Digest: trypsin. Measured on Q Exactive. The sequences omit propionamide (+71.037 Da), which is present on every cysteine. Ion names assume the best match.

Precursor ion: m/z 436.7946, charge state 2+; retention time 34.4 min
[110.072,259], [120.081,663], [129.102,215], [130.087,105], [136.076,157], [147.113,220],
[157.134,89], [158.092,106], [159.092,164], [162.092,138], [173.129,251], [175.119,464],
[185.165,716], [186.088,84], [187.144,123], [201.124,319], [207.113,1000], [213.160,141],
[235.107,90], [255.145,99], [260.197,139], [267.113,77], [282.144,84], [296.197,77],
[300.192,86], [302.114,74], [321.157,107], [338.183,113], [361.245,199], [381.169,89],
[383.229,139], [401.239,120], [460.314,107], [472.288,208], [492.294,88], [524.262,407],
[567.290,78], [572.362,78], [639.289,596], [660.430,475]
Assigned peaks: 147.113 is y1, 260.197 is y2, 361.245 is y3, 460.314 is y4, 660.430 is y6, 213.160 is b2, 300.192 is b3, 129.102 is y1-18, 130.087 is y1-17, 185.165 is a2, 401.239 is int. SIVT
Top candidate: VISIVTLK, confident, 99%
PTMs: none; Formula: C41H77N9O11; Monoisotopic mass: 871.5743 Da; Precursor error: +0.4 ppm; Order not shown by the fragments: V1-I2